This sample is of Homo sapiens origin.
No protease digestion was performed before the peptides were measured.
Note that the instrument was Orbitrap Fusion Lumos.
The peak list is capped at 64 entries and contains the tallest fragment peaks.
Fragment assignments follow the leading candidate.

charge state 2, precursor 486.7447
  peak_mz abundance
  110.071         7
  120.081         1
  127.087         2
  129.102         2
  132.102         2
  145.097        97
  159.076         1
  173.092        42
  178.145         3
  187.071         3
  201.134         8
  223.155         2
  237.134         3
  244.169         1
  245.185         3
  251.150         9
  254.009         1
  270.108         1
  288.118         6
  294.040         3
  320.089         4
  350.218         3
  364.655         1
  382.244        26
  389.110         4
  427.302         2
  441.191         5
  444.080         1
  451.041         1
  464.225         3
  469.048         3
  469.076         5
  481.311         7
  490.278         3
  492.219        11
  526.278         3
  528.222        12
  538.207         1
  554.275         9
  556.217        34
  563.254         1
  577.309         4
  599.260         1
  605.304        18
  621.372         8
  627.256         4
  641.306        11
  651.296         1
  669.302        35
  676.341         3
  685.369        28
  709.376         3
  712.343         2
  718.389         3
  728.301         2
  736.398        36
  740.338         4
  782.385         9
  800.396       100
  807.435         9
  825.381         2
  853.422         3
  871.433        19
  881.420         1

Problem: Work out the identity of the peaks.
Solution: 132.102 is y1 +L | 245.185 is y2 +L | 382.244 is y3 +H | 481.311 is y4 +V | 685.369 is y6 +GM[Oxidation] | 800.396 is y7 +D | 871.433 is y8 +A | 173.092 is b2 +TA | 288.118 is b3 +D | 728.301 is b7 | 364.655 is b7^2+ | 621.372 is y6-CH4SO | 736.398 is y7-CH4SO | 782.385 is y7-H2O | 807.435 is y8-CH4SO | 853.422 is y8-H2O | 270.108 is b3-H2O | 145.097 is a2 | 159.076 is AD-CO internal | 187.071 is AD internal | 223.155 is HL-CO internal | 237.134 is VH internal | 251.150 is HL internal | 320.089 is DGM[Oxidation] internal | 350.218 is VHL internal | 441.191 is GM[Oxidation]VH internal | 110.071 is imm. H

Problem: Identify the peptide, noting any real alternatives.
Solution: TADGM[Oxidation]VHLL [confident, 99%]

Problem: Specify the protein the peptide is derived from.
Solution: Acyl-coenzyme A diphosphatase NUDT19 (NUDT19, A8MXV4), residues 298 to 306.